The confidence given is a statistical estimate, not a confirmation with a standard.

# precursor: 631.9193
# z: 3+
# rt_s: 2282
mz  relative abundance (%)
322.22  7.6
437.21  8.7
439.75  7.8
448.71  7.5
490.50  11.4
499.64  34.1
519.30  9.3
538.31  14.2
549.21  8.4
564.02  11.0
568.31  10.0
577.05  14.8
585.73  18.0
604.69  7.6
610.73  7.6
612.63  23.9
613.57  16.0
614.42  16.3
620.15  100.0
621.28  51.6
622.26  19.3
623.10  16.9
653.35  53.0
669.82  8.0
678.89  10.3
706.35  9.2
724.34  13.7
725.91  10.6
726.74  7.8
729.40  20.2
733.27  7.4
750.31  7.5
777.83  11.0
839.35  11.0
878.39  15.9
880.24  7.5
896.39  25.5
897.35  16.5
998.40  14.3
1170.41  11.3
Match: VGM(ox)NMSNFTGDADTDM(ox)R, possible, 50% / VGMNM(ox)SNFTGDADTDM(ox)R, possible, 45%
These differ only in where the modification sits.
Measured neutral mass: 1892.736 Da
Marked peaks, taking the likeliest candidate:
| m/z | ion |
|---|---|
| 322.22 | y2 |
| 437.21 | y3 |
| 439.75 | y8-H2O^2 |
| 448.71 | y8^2 |
| 499.64 | b9^2 or y9^2 |
| 519.30 | b10-H2O^2 |
| 538.31 | y4 |
| 549.21 | b5 |
| 585.73 | b11^2 |
| 653.35 | y5 |
| 669.82 | b13-H2O^2 |
| 678.89 | b13^2 |
| 706.35 | y6-H2O |
| 724.34 | y6 |
| 729.40 | b14^2 |
| 733.27 | b7-NH3 |
| 750.31 | b7 |
| 777.83 | b15-H2O^2 |
| 839.35 | y7 |
| 878.39 | y8-H2O |
| 896.39 | y8 |
| 998.40 | b9 |
| 1170.41 | b11 |

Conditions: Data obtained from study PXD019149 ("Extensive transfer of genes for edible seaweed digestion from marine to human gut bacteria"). The sample was taken from Bacteroides thetaiotaomicron. Bacteroides thetaiotaomicron strain 3731 was grown on seaweed-derived carrageenan or galactose as the sole carbon source, in triplicate. Soluble, secreted and membrane proteomes were enriched and analysed by LC-MS/MS to find proteins used in seaweed polysaccharide degradation. Experimental condition: strain: 3731. The digestion used trypsin. Data were collected with CID fragmentation on LTQ Orbitrap Classic. MS2 resolution: low (0.5 m/z tolerance).